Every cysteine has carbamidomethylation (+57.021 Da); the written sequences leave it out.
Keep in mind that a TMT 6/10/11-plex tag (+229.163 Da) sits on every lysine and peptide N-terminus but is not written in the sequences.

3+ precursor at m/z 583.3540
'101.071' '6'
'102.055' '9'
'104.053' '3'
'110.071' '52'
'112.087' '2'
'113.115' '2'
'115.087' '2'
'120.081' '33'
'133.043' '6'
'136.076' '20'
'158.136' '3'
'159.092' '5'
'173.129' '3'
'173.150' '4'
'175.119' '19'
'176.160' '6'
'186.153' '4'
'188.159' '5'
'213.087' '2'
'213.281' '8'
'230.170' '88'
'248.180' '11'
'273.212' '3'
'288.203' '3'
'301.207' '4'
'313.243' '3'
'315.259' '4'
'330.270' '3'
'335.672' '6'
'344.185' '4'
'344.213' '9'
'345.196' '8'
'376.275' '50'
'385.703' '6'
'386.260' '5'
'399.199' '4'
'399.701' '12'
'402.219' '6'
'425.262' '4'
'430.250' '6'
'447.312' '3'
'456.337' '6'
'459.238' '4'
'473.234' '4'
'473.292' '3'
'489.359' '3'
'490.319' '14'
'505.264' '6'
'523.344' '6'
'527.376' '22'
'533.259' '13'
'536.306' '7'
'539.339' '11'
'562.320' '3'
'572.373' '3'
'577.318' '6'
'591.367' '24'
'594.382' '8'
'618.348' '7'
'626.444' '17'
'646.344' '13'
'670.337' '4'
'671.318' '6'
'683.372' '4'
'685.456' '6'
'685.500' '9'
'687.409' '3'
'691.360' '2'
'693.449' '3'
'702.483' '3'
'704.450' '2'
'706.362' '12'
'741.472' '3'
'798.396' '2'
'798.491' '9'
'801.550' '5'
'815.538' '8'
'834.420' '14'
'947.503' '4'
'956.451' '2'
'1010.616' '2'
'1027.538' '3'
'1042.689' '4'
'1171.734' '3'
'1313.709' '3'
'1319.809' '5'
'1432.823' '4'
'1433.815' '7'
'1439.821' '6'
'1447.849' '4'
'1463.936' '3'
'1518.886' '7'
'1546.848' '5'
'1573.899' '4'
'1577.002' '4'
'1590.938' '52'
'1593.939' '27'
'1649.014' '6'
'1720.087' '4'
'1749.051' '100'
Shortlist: {"AEFEQIVLGKR": "probable"}
Mods: only the fixed ones | Molecular formula: C74[13C]8H136N18[15N]2O21 | Monoisotopic mass: 1747.0398 Da | Mass error: +0.2 ppm | Intensity explained: 24% | Bond coverage: 8 of 10 | Measured neutral mass: 1747.040 Da
Fragment matches:
101.071	immonium Q
102.055	immonium E
112.087	immonium R-NH3
120.081	immonium F
175.119	y1
230.170	whole tag
273.212	a1
301.207	b1
430.250	b2
572.373	y3-NH3
577.318	b3
685.456	y4-NH3
702.483	y4
706.362	b4
801.550	y5
834.420	b5
947.503	b6
1042.689	y7
1171.734	y8
1447.849	y10

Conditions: Biological source: Homo sapiens. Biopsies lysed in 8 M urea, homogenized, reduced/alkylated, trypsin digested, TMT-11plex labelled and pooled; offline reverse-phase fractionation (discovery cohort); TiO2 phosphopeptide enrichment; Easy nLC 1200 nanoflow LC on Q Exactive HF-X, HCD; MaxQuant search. Sample conditions: material: esophageal biopsy; multiplexed: Barrett's esophagus, paired adjacent normal and non-Barrett's control biopsies. The enzyme used for digestion was trypsin. The peptides were measured on Q Exactive HF-X. The peak lists were processed by MaxQuant, which moves fragments of known charge to their 1+ m/z.